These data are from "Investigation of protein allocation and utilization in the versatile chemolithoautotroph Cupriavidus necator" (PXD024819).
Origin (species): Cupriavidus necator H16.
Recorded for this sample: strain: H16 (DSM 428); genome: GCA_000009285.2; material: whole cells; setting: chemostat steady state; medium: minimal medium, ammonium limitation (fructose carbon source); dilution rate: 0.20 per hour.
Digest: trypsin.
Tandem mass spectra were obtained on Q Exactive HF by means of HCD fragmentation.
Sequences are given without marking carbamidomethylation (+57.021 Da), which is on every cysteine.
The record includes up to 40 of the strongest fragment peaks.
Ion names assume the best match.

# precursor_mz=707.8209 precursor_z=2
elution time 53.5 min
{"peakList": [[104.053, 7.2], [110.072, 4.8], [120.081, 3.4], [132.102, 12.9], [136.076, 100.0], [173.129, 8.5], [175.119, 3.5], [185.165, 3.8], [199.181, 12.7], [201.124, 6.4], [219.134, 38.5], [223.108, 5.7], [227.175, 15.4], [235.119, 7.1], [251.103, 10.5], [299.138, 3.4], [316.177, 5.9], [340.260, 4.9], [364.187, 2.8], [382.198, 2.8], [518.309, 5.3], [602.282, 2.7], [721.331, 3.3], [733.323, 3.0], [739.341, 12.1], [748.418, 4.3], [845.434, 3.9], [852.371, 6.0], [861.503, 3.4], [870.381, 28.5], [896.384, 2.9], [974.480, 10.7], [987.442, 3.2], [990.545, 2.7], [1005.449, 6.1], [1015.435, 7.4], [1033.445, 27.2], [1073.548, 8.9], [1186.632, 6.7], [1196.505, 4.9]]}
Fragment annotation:
y1 132.102
y2 219.134
y3 382.198
b2 235.119
b6 739.341
b7 870.381
b8 1033.445
b9 1196.505
y2-H2O 201.124
y3-H2O 364.187
b3-H2O 316.177
b6-H2O 721.331
b7-H2O 852.371
b8-H2O 1015.435
a8 1005.449
int(YS-CO) 223.108
int(YS) 251.103
int(PVEFE) 602.282
int(PVEFEM) 733.323
imm M 104.053
imm H 110.072
imm F 120.081
imm Y 136.076
Sequences that fit: {"HPVEFEMYYSL": "secure"}
Elemental formula: C67H91N13O19S
Calculated monoisotopic mass: 1413.6275 Da
Share of listed intensity explained: 75%
Bonds covered: 6 of 10
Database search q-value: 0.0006
Observed mass: 1413.627 Da
Order not fixed by the main ion series: H1-P2, V3-E6